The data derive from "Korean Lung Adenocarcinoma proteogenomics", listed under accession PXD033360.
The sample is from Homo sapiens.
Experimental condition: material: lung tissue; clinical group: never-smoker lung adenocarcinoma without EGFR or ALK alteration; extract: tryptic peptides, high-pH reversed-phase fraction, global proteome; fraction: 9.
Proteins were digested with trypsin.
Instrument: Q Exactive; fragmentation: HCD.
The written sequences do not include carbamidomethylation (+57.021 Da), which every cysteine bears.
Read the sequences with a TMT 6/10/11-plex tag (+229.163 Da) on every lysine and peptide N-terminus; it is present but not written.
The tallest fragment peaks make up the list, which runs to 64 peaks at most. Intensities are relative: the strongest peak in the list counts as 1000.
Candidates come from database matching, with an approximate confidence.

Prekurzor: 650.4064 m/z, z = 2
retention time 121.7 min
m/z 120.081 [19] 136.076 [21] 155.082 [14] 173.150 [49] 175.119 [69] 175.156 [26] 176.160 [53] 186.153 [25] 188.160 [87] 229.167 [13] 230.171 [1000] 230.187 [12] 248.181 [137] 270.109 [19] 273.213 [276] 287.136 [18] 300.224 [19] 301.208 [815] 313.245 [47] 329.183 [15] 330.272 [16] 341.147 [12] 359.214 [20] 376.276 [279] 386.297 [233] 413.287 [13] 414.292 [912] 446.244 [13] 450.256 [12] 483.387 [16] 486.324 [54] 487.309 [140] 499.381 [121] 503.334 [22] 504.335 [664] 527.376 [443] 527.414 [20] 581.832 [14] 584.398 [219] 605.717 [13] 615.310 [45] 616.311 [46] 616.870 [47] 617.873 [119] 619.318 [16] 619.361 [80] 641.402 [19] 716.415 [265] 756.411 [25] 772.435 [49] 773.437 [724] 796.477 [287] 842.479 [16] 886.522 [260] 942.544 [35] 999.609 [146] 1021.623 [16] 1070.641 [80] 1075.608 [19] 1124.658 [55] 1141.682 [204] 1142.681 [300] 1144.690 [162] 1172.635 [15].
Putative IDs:
* ALIGPDQK (99%)
PTMs: only the fixed ones; Monoisotopic mass: 1298.7964 Da; Precursor error: +1.4 ppm; Bond coverage: 7 of 7; Source protein: Dedicator of cytokinesis protein 6 (DOCK6, Q96HP0); Species: Homo sapiens
Matched peaks:
y(1) +K: 376.276
y(2) +Q: 504.335
y(3) +D: 619.361
y(4) +P: 716.415
y(5) +G: 773.437
y(6) +I: 886.522
y(7) +L: 999.609
b(1) +A: 301.208
b(2) +L: 414.292
b(3) +I: 527.376
b(4) +G: 584.398
b(6) +PD: 796.477
y(2)-H2O: 486.324
y(2)-NH3: 487.309
y(5)-NH3: 756.411
a(1): 273.213
a(2): 386.297
a(3): 499.381
prec-H2O^2: 641.402
int GP: 155.082
int GPD: 270.109
int PDQ: 341.147
intact tag: 230.171